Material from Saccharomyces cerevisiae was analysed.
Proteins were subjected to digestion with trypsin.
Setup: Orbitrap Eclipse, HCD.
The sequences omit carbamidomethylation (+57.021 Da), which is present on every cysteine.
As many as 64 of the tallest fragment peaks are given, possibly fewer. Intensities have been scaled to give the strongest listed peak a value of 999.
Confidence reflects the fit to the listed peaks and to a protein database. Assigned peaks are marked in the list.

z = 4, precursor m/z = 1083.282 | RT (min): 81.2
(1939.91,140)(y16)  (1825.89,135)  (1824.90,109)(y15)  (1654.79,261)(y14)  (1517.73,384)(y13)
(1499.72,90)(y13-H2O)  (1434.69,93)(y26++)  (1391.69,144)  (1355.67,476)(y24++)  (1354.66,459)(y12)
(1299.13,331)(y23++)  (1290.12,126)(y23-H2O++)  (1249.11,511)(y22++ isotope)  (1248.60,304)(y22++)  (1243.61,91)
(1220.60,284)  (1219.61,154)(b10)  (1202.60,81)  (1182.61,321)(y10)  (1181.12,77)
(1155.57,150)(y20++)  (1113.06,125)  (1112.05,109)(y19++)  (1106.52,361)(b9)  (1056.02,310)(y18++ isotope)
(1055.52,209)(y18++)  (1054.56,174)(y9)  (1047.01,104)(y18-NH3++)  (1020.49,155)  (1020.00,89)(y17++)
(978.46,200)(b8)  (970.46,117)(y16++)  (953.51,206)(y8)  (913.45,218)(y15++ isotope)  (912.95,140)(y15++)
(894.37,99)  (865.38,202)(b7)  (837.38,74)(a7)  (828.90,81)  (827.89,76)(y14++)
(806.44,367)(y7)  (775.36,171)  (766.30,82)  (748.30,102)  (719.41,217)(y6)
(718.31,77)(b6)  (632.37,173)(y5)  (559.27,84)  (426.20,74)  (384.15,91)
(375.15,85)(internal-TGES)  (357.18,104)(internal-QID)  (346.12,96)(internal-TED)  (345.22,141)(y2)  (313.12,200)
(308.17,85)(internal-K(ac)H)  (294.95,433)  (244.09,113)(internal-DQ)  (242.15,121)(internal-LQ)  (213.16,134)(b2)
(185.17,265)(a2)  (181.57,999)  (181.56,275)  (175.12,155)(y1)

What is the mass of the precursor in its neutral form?
It comes to 4329.099 Da, via (m/z − 1.00728) × 4.

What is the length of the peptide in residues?
Residue count: 38.

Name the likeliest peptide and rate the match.
IVTEDCFLQIDQSAITGESLAVDK(ac)HYGDQTFSSSTVK(ac)R (prob. 0.90)

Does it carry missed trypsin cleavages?
There are none.

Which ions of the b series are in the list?
b2, b6, b7, b8, b9 and b10.

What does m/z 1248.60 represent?
You are looking at y22++ at m/z 1248.60, which corresponds to the last 22 residues (GESLAVDKHYGDQTFSSSTVKR), charge 2+.